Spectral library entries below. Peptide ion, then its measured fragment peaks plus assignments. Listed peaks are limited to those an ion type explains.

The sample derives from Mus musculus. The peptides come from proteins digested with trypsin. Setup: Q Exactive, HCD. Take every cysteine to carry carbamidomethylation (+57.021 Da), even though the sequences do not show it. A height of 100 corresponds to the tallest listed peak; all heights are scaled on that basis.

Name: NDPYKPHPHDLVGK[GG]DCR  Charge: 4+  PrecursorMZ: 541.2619
175.119 22 y1
202.082 49 a2
207.124 7 PH-CO internal
213.051 6 b2-NH3
230.077 46 b2
233.128 31 PY-CO internal
235.119 50 PH internal
253.092 20 HD internal
261.123 29 PY internal
292.167 8 YK internal
335.149 100 y2
346.661 32 y4++
350.146 10 PHD internal
375.172 27 y5++
450.177 68 y3
463.231 7 PHDL internal
490.197 7 b4
584.254 8 PHPHD internal
601.271 45 b10++
623.332 13 PYKPH internal
644.984 27 y15+++
645.318 36 y15+++ M+1
655.819 18 y10++
657.812 27 b11++
692.302 38 y4
697.340 9 b6-H2O
749.334 76 y5
772.870 23 y12++
836.922 9 y13++
848.406 21 y6
918.451 8 y14++
961.473 8 y7
1076.507 8 y8
1310.622 27 y10
Match confidence: secure

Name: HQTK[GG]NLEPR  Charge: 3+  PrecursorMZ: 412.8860
86.097 25 immonium L/I
87.056 13 immonium N
102.055 2 immonium E
110.072 34 immonium H
175.119 18 y1
249.098 8 b2-NH3
255.146 8 y2-NH3
266.124 21 b2
272.171 100 y2
296.153 3 b4-H2O++
305.160 2 b4++
353.666 14 b5-NH3++
362.182 2 b5++
367.170 3 b3
383.205 13 y3-H2O
401.214 28 y3
410.210 3 b6-NH3++
514.298 28 y4
609.306 7 b4
611.315 2 y5-NH3
628.341 21 y5
Match confidence: secure

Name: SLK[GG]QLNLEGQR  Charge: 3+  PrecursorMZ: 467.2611
101.071 14 immonium Q
102.055 15 immonium E
173.129 100 a2
175.119 40 y1
201.124 33 b2
360.199 92 y3
443.261 18 b3
471.232 16 y4-H2O
489.242 81 y4
600.327 15 y9++
602.326 47 y5
699.339 13 y6-NH3
716.369 30 y6
829.445 15 y7
Match confidence: secure

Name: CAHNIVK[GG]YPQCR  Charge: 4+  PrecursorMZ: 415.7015
133.043 8 a1
136.076 47 immonium Y
175.119 15 y1
204.080 5 a2
226.119 6 PQ internal
242.092 8 b4++
252.108 6 HN internal
272.120 4 y4-NH3++
280.634 18 y4++
335.149 27 y2
369.132 15 b3
378.213 11 K[GG]Y-CO internal
406.207 10 K[GG]Y internal
446.181 15 y3-NH3
463.208 21 y3
466.149 15 b4-NH3
483.176 24 b4
543.233 12 y4-NH3
560.260 100 y4
568.266 4 a5
579.232 12 b5-NH3
596.261 19 b5
678.302 7 b6-NH3
695.327 13 b6
723.323 26 y5
Match confidence: secure

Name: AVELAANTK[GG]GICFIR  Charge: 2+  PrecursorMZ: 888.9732
143.117 31 a2
171.112 64 b2
175.119 33 y1
229.119 5 VE internal
296.161 6 ELA-H2O internal
300.155 85 b3
314.170 6 ELA internal
413.239 31 b4
435.271 10 y3
484.275 30 b5
555.311 9 b6
595.303 37 y4
708.382 8 y5
765.407 73 y6
1007.544 36 y7
1108.596 34 y8
1205.606 10 y9-NH3
1222.635 64 y9
1293.672 100 y10
1347.694 8 y11-NH3
1364.710 71 y11
1477.794 9 y12
Match confidence: secure